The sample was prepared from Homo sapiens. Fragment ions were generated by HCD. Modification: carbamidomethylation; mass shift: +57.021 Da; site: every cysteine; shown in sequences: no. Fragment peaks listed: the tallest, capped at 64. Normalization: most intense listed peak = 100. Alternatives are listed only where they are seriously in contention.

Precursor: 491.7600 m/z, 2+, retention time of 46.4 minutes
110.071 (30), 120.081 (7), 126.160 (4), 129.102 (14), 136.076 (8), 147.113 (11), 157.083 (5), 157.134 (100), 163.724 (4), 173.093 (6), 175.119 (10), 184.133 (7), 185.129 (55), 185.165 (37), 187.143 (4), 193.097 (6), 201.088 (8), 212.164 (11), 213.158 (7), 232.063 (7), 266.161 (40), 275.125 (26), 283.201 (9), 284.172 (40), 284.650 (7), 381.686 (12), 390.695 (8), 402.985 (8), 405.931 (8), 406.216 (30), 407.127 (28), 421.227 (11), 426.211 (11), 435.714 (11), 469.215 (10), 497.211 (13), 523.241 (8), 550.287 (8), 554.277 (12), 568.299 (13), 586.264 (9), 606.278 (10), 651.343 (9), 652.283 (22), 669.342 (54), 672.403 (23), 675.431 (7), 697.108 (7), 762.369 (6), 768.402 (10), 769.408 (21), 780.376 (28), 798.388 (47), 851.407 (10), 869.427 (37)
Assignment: LAETFHHK
ID confidence: very high, 99%
Modified residues: none
Molecular formula: C45H67N13O12
Intensity explained: 59%
Bond coverage: 7 of 7
Species: Homo sapiens
Neutral mass: 981.505 Da
Identified fragments: 110.071 H immonium; 120.081 F immonium; 129.102 y1-H2O; 147.113 y1; 157.134 a2; 173.093 int. AE-CO; 185.129 b2; 201.088 int. AE; 266.161 y2-H2O; 275.125 int. HH; 284.172 y2; 284.650 y4^2; 390.695 y6-H2O^2; 421.227 y3; 426.211 y7-H2O^2; 523.241 int. TFHH; 550.287 y4-H2O; 568.299 y4; 669.342 y5; 780.376 y6-H2O; 798.388 y6; 869.427 y7